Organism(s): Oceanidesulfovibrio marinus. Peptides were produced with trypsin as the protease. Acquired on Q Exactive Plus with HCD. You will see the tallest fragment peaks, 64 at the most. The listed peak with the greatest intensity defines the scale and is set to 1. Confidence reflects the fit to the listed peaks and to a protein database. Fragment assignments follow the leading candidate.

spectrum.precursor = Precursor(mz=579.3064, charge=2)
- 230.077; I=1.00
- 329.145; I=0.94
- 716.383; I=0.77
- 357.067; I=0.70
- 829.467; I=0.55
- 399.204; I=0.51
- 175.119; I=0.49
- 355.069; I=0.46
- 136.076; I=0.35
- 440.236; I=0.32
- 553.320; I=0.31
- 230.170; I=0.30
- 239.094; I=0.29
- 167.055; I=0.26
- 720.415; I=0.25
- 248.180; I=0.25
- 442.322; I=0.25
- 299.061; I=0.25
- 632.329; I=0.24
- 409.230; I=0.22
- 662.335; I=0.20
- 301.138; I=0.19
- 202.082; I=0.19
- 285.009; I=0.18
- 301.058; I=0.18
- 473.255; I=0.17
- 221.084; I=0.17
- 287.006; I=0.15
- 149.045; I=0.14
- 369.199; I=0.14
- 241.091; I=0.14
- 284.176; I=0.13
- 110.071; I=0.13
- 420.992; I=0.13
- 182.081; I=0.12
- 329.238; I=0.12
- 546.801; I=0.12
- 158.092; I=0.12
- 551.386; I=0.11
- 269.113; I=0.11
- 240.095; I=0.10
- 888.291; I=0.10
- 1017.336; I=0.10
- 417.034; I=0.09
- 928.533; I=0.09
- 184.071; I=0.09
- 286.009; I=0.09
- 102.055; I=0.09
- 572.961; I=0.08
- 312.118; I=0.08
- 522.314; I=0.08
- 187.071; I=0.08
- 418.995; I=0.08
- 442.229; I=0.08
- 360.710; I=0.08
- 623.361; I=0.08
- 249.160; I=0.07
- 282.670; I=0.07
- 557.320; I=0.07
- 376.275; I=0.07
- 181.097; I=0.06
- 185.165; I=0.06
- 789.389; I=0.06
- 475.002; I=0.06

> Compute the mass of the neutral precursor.
Result 1156.598 Da; calc: (m/z − 1.00728) × 2.

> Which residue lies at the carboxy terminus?
Arginine, R.

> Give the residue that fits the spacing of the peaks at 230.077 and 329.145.
Gap of 99.068 observed, consistent with residue mass 99.068 for valine (V).

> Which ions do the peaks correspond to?
110.071 = H immonium, 136.076 = Y immonium, 158.092 = y1-NH3+, 175.119 = y1+, 202.082 = a2+, 230.077 = b2+, 312.118 = b3-NH3+, 329.145 = b3+, 369.199 = y3+, 440.236 = y4+, 442.229 = b4+, 553.320 = y5+, 716.383 = y6+, 829.467 = y7+, 928.533 = y8+

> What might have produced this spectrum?
- NDVIYIAGHR - 99%

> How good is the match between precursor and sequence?
The computed m/z is 579.3067; the error is therefore -0.6 ppm.

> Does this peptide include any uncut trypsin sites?
The peptide contains none.

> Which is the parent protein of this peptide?
GDP-L-fucose synthase (fcl, A0A6P1ZLX3), residues 4 to 13.